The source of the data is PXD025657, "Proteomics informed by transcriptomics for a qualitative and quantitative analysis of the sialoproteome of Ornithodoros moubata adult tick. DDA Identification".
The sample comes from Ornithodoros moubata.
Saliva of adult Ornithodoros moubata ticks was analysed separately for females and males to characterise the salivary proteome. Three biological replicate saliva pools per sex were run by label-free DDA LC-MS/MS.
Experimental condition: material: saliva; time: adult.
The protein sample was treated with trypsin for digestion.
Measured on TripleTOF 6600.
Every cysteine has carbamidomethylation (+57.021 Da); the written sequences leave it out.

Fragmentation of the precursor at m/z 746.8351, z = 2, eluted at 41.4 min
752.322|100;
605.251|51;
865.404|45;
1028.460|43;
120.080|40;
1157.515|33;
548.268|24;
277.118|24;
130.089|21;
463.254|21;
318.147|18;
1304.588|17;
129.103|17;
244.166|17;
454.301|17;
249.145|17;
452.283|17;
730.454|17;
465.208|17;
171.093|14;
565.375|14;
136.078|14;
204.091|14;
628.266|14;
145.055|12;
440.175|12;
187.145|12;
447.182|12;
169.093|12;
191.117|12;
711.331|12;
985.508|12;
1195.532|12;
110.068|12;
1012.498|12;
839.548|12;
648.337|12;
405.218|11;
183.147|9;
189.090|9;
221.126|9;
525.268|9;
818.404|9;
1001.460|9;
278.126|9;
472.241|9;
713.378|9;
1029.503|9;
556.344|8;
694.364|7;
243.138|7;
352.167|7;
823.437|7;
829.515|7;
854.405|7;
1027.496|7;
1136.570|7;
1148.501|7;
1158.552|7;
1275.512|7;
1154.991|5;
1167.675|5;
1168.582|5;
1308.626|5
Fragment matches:
* 605.251 = y5
* 752.322 = y6
* 865.404 = y7
* 1028.460 = y8
* 1157.515 = y9
* 1304.588 = y10
* 189.090 = b2
* 628.266 = b5
* 318.147 = b3-H2O
* 447.182 = b4-H2O
* 277.118 = FE internal
* 120.080 = immonium F
* 136.078 = immonium Y
Matches:
* STFEYIFGEDER (very high)
Modifications: none | Theoretical neutral mass: 1491.6518 Da | Intensity explained: 43% | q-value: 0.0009 | Precursor neutral mass: 1491.656 Da | Order not shown by the fragments: S1-T2, G8-R12